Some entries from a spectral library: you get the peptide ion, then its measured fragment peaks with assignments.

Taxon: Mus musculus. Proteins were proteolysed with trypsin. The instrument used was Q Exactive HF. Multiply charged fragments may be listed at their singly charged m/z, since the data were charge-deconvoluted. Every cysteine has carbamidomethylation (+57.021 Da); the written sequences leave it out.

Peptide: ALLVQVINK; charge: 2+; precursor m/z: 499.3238
1. 110.072 = 3
2. 120.081 = 61
3. 129.103 = 18 [y1-H2O]
4. 136.076 = 14
5. 147.113 = 12 [y1]
6. 149.024 = 8
7. 157.134 = 79 [a2]
8. 175.119 = 30
9. 185.129 = 41 [b2]
10. 185.165 = 9
11. 199.181 = 7
12. 219.150 = 6
13. 228.135 = 7
14. 228.547 = 8
15. 228.554 = 6
16. 230.129 = 8
17. 231.113 = 4
18. 233.165 = 3
19. 247.145 = 5
20. 248.140 = 4
21. 258.125 = 5
22. 261.156 = 8 [y2]
23. 271.177 = 4
24. 288.204 = 9
25. 341.219 = 6 [internal LVQ]
26. 374.241 = 6 [y3]
27. 387.272 = 17
28. 474.268 = 22
29. 489.766 = 7
30. 534.342 = 100
31. 573.338 = 13
32. 601.368 = 7 [y5]
33. 605.379 = 48
34. 700.436 = 11 [y6]
35. 718.463 = 3
36. 720.406 = 4
37. 721.410 = 17
38. 736.338 = 4
39. 741.426 = 3
40. 813.521 = 9 [y7]
Estimated confidence: high, 99%